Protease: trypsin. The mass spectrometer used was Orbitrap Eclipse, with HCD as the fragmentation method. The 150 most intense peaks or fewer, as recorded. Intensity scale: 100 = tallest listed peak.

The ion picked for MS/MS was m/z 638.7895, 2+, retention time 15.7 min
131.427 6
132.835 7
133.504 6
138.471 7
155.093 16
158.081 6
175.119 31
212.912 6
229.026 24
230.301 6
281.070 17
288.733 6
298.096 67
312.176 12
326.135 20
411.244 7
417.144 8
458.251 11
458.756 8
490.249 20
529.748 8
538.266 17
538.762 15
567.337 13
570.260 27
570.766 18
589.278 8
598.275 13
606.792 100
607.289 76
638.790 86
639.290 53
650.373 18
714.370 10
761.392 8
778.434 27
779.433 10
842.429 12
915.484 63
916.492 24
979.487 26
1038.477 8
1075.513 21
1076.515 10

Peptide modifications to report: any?
Yes, specifically carbamidomethylation on C2 and oxidation on M5.

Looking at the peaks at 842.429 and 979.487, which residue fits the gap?
The difference is 137.058, which corresponds to histidine (H), residue mass 137.059.

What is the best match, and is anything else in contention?
HC(cam)HQM(ox)GVVHR
Match probability: 99%
Could also be: none

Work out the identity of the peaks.
175.119,y1
298.096,b2
312.176,y2
411.244,y3
417.144,b3-H2O
458.251,y8-CH4SO++
458.756,y8-CH4SO++ 13C
490.249,y8++
538.266,y9-CH4SO++
567.337,y5
570.260,y9++
570.766,y9++ 13C
606.792,p-CH4SO++
607.289,p-CH4SO++ 13C
638.790,p++
639.290,p++ 13C
650.373,y6-CH4SO
714.370,y6
778.434,y7-CH4SO
779.433,y7-CH4SO 13C
842.429,y7
915.484,y8-CH4SO
916.492,y8-CH4SO 13C
979.487,y8
1075.513,y9-CH4SO
1076.515,y9-CH4SO 13C

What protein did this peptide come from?
Calcium/calmodulin-dependent protein kinase type II subunit beta (CAMK2B, Q13554), residues 126 to 135 (shared; other genes: 1).

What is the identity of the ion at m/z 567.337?
m/z 567.337, ion y5, the last 5 residues (GVVHR), charge 1+.

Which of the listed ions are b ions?
b2.

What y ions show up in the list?
y1, y2, y3, y5, y6, y7, y8 and y9.